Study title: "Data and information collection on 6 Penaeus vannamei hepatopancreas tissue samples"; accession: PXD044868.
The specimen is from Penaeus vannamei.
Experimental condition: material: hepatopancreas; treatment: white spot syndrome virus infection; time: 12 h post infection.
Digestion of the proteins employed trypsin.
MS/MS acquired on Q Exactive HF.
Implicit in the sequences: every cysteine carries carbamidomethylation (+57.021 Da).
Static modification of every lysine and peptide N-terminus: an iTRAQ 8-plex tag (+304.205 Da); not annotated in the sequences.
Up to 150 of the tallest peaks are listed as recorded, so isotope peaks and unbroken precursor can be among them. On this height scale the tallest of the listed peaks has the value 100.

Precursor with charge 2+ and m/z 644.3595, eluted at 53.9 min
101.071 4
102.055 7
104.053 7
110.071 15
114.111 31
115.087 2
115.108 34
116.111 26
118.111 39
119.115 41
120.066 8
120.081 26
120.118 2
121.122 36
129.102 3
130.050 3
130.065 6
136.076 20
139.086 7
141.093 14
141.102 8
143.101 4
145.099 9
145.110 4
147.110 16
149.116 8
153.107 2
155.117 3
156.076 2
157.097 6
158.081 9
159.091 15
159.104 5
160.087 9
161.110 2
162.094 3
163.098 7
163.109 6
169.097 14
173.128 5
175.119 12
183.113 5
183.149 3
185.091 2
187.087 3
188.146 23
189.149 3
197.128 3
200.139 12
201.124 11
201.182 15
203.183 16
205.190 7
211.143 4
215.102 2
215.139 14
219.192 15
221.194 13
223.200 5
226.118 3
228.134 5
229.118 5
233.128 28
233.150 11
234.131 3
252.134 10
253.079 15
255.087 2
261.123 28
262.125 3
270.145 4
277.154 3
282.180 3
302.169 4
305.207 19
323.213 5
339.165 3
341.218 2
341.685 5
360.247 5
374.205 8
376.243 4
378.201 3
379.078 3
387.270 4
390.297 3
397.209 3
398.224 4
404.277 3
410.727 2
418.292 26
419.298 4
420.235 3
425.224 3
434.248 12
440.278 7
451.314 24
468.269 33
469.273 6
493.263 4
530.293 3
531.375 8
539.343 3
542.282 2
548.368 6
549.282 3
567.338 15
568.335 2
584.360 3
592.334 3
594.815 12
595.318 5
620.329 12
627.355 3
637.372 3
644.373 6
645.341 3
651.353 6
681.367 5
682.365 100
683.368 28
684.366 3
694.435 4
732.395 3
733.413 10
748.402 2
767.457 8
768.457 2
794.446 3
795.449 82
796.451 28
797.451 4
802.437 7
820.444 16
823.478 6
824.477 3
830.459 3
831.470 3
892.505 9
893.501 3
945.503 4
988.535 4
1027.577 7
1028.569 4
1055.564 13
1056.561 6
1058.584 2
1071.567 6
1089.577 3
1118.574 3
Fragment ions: y2 +LT = 233.150, y4 +PY = 493.263, y7 +VDL = 820.444, b1 +Y = 468.269, b2 +V = 567.338, b3 +D = 682.365, b4 +L = 795.449, b5 +P = 892.505, b6 +Y = 1055.564, y1-18 = 102.055, y2-18 = 215.139, y3-18 = 378.201, y7-18 = 802.437, a1 = 440.278, a2 = 539.343, a4 = 767.457, int(LPY) = 374.205, imm. Y = 136.076, tag reporter = 114.111, tag reporter = 115.108, tag reporter = 116.111, tag reporter = 118.111, tag reporter = 119.115, tag reporter = 120.118, tag reporter = 121.122, b1 13C = 469.273, b3 13C = 683.368, b3 13C2 = 684.366, a4 13C = 768.457, b4 13C = 796.451, b4 13C2 = 797.451, b5 13C = 893.501, b6 13C = 1056.561
Candidate: YVDLPYLT 95%
Formula: C55[13C]7H94N11[15N]O17; Backbone bonds with an ion: 6 of 7; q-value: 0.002; Order not fixed by the main ion series: L7-T8